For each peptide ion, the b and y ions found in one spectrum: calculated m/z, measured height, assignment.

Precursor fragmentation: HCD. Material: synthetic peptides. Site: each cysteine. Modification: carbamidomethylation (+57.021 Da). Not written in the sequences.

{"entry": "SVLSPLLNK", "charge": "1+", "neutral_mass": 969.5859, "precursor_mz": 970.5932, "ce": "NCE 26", "peak_mz": [187.108, 261.156, 300.192, 374.240, 387.224, 484.277, 584.377, 597.361, 671.409, 710.445, 784.493, 824.488], "intensity": [30, 70, 40, 150, 90, 70, 999, 200, 360, 250, 210, 90], "annotation": ["b2", "y2", "b3", "y3", "b4", "b5", "y5", "b6", "y6", "b7", "y7", "b8"]}

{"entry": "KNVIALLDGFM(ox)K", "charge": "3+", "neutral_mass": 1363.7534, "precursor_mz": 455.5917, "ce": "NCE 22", "peak_mz": [147.113, 263.671, 294.148, 307.136, 320.213, 342.214, 363.678, 376.755, 420.220, 441.217, 455.298, 498.238, 526.335, 613.265, 639.419, 726.349, 752.503, 839.433, 910.470], "intensity": [10, 20, 30, 60, 40, 50, 150, 30, 40, 40, 160, 270, 559, 879, 999, 320, 50, 30, 20], "annotation": ["y1", "b5^2", "y2", "y5^2", "b6^2", "b3", "y6^2", "b7^2", "y7^2", "y3", "b4", "y4", "b5", "y5", "b6", "y6", "b7", "y7", "y8"]}

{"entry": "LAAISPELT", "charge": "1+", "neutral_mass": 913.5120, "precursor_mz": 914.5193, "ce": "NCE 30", "peak_mz": [120.066, 185.128, 233.150, 256.166, 362.192, 369.250, 456.282, 459.245, 546.277, 682.377, 795.461], "intensity": [50, 170, 110, 490, 40, 100, 140, 999, 370, 170, 50], "annotation": ["y1", "b2", "y2", "b3", "y3", "b4", "b5", "y4", "y5", "b7", "b8"]}

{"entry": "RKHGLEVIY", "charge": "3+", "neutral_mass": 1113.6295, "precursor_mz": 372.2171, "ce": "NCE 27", "peak_mz": [182.081, 285.203, 295.165, 296.688, 361.209, 410.743, 422.262, 467.285, 479.284, 592.368, 721.410, 820.479], "intensity": [599, 10, 20, 70, 390, 999, 20, 150, 10, 40, 130, 130], "annotation": ["y1", "b2", "y2", "b5^2", "b6^2", "b7^2", "b3", "b8^2", "b4", "b5", "b6", "b7"]}

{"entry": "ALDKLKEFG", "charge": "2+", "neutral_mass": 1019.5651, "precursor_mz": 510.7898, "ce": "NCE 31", "peak_mz": [185.128, 223.108, 300.155, 352.150, 361.216, 399.740, 418.729, 428.250, 473.274, 475.271, 480.245, 541.334, 593.329, 669.429, 721.424, 798.472, 836.451, 949.535], "intensity": [789, 939, 210, 80, 210, 170, 689, 140, 360, 739, 519, 330, 470, 90, 360, 270, 999, 60], "annotation": ["b2", "y2", "b3", "y3", "y6^2", "b7^2", "y7^2", "b4", "b8^2", "y8^2", "y4", "b5", "y5", "b6", "y6", "b7", "y7", "y8"]}

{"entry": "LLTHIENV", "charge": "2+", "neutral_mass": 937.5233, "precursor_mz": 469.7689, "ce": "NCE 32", "peak_mz": [118.086, 227.175, 232.129, 354.208, 465.282, 474.256, 578.366, 611.315, 707.409, 712.362, 821.452, 825.446], "intensity": [559, 320, 300, 70, 999, 50, 569, 70, 619, 400, 460, 120], "annotation": ["y1", "b2", "y2", "b6^2", "b4", "y4", "b5", "y5", "b6", "y6", "b7", "y7"]}

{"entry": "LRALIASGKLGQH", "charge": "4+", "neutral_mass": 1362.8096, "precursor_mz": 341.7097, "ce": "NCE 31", "peak_mz": [156.077, 270.192, 284.135, 291.672, 320.182, 341.157, 341.230, 363.698, 399.217, 454.241, 454.314, 567.398, 582.336, 639.357, 726.389, 797.426], "intensity": [799, 310, 20, 60, 140, 280, 500, 390, 230, 320, 999, 120, 50, 120, 90, 20], "annotation": ["y1", "b2", "y2", "y5^2", "y6^2", "y3", "b3", "y7^2", "y8^2", "y4", "b4", "b5", "y5", "y6", "y7", "y8"]}

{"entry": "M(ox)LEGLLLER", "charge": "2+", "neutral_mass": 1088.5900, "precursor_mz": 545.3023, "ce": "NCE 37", "peak_mz": [175.119, 261.127, 304.162, 390.169, 417.246, 447.191, 530.330, 643.414, 700.435, 829.478, 942.562], "intensity": [380, 260, 100, 130, 220, 10, 330, 110, 879, 999, 190], "annotation": ["y1", "b2", "y2", "b3", "y3", "b4", "y4", "y5", "y6", "y7", "y8"]}